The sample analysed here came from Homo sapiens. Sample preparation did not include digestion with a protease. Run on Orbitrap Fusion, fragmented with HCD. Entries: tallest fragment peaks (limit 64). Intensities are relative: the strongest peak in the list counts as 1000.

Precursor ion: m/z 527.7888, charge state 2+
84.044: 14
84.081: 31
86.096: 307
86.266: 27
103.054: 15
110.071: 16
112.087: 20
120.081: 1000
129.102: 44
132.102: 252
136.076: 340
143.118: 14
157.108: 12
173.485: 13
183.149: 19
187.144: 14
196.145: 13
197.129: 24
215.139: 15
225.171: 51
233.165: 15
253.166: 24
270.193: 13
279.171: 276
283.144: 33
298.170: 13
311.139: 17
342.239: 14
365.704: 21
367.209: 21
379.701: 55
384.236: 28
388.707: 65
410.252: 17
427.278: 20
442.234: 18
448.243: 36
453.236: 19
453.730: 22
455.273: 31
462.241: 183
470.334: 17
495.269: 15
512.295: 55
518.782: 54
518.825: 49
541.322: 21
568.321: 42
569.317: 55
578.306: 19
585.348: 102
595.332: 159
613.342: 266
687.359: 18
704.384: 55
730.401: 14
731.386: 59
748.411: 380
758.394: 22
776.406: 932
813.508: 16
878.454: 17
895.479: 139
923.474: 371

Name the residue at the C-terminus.
L/I (leucine or isoleucine).

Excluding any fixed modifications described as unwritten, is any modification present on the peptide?
No.

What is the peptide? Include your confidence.
RLNAGTYFL
Certainty: firm, 99%

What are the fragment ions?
{"86.096": "L/I immonium", "112.087": "R-NH3 immonium", "120.081": "F immonium", "132.102": "y1", "136.076": "Y immonium", "253.166": "b2-NH3", "270.193": "b2", "279.171": "y2", "283.144": "internal YF-CO", "298.170": "b6-H2O++", "311.139": "internal YF", "367.209": "b3-NH3", "379.701": "b7-H2O++", "384.236": "b3", "388.707": "b7++", "427.278": "a4", "442.234": "y3", "453.236": "b8-H2O++", "453.730": "b8-NH3++", "455.273": "b4", "462.241": "b8++", "495.269": "b5-NH3", "512.295": "b5", "518.782": "p-H2O++", "585.348": "a6", "595.332": "b6-H2O", "613.342": "b6", "748.411": "a7", "758.394": "b7-H2O", "776.406": "b7", "895.479": "a8", "923.474": "b8"}

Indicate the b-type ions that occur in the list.
b2, b3, b4, b5, b6, b7 and b8.

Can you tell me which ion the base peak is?
What appears at m/z 120.081 is F immonium, namely the immonium ion of phenylalanine.